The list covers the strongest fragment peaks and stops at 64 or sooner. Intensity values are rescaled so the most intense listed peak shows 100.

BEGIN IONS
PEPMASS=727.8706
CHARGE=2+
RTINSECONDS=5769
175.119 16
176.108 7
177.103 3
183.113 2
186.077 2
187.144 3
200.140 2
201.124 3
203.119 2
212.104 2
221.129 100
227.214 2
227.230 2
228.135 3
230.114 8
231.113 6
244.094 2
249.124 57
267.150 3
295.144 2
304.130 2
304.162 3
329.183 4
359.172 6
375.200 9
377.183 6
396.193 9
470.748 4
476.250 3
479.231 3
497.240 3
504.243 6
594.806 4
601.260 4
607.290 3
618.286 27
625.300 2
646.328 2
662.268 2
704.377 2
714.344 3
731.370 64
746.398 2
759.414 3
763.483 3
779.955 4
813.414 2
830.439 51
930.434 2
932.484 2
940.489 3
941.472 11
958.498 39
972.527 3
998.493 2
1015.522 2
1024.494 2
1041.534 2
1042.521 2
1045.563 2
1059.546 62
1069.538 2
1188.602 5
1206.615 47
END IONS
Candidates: {"TFFTQVLNEAER": 0.99}
Mods: none | Chemical formula: C65H99N17O21 | Calculated mass: 1453.7201 Da | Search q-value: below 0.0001 | From protein: Catalase (cat, Q9PT92)
Fragment assignments: {"175.12": "y1", "304.16": "y2", "375.20": "y3", "504.24": "y4", "618.29": "y5", "731.37": "y6", "830.44": "y7", "958.50": "y8", "1059.55": "y9", "1206.62": "y10", "249.12": "b2", "396.19": "b3", "497.24": "b4", "625.30": "b5", "601.26": "y5-NH3", "714.34": "y6-NH3", "813.41": "y7-NH3", "940.49": "y8-H2O", "941.47": "y8-NH3", "470.75": "y8-H2O^2", "1041.53": "y9-H2O", "1042.52": "y9-NH3", "1188.60": "y10-H2O", "594.81": "y10-H2O^2", "231.11": "b2-H2O", "479.23": "b4-H2O", "607.29": "b5-H2O", "221.13": "a2", "200.14": "internal QV-CO", "212.10": "internal TQ-H2O", "228.14": "internal QV", "230.11": "internal TQ", "244.09": "internal NE", "267.15": "internal FF-CO", "295.14": "internal FF", "329.18": "internal TQV", "359.17": "internal FTQ-H2O", "377.18": "internal FTQ", "476.25": "internal FTQV"}

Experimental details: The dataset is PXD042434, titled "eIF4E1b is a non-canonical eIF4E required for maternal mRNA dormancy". Species: Danio rerio. Protein cleavage by trypsin. Ion dissociation was performed by HCD.